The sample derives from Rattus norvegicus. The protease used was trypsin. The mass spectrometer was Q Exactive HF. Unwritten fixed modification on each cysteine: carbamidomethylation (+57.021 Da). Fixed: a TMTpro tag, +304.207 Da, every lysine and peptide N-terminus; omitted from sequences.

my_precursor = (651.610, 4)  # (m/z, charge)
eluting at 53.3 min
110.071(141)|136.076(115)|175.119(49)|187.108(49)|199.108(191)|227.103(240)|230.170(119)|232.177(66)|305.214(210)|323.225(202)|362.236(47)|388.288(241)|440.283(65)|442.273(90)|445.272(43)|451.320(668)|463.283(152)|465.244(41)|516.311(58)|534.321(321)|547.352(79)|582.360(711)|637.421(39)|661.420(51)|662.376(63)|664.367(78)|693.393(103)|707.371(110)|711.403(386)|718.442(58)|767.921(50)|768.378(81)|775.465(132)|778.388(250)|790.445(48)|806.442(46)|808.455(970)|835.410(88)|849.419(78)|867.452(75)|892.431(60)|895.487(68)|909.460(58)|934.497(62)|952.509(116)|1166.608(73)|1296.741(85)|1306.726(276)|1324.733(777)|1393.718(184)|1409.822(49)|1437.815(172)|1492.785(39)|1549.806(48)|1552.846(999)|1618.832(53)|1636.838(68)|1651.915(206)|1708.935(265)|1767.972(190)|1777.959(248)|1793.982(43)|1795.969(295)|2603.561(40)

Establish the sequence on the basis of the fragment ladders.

In neutral form, the 4+ precursor at m/z 651.610 has a mass of 2602.411 Da.

y ladder, read from the C-terminal end, beginning with water plus a proton (19.018):
y1 451.320: +432.302 = K(+304.21)
y2 582.360: +131.040 = M
y3 711.403: +129.043 = E
y4 808.455: +97.052 = P
y5 895.487: +87.032 = S
y6 952.509: +57.022 = G
y8 1166.608: +214.099 = maybe D + V; order not shown
Delta mass, final y ion to intact peptide (MH+): 1436.81 = unidentified residues

b ladder from the N-terminus, baseline proton = 1.007:
b1 362.236: +361.229 = G with the terminal +304.21
b2 463.283: +101.047 = T
b3 534.321: +71.038 = A
b5 778.388: +244.067 = maybe D + E; order not shown
b6 835.410: +57.022 = G
b7 892.431: +57.021 = G
b8 1324.733: +432.302 = K(+304.21)
b9 1437.815: +113.082 = L/I
b10 1552.846: +115.031 = D
b11 1651.915: +99.069 = V
b12 1708.935: +57.020 = G
b13 1795.969: +87.034 = S

These singly charged ions give only part of the sequence: GTA<gap 244.067>GGKLDVGSPEMK. L stands for leucine or isoleucine, which have the same mass.

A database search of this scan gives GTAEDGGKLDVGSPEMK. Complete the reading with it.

ED weighs 244.070, for the gap of 244.067.
Calculated mass 2602.409 Da; observed 2602.411 Da.

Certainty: high, 99%
Ions assigned: 199.108 = int(PE-CO), 227.103 = int(PE), 305.214 = tag ion, 362.236 = b1, 445.272 = b2-H2O, 451.320 = y1, 463.283 = b2, 516.311 = b3-H2O, 534.321 = b3, 547.352 = int(GGK), 582.360 = y2, 661.420 = int(KLD), 662.376 = int(DGGK), 693.393 = y3-H2O, 711.403 = y3, 718.442 = int(GKLD), 767.921 = b10-H2O(2+), 778.388 = b5, 790.445 = y4-H2O, 808.455 = y4, 835.410 = b6, 892.431 = b7, 895.487 = y5, 934.497 = y6-H2O, 952.509 = y6, 1166.608 = y8, 1296.741 = a8, 1306.726 = b8-H2O, 1324.733 = b8, 1409.822 = a9, 1437.815 = b9, 1552.846 = b10, 1651.915 = b11, 1708.935 = b12, 1767.972 = a13, 1777.959 = b13-H2O, 1795.969 = b13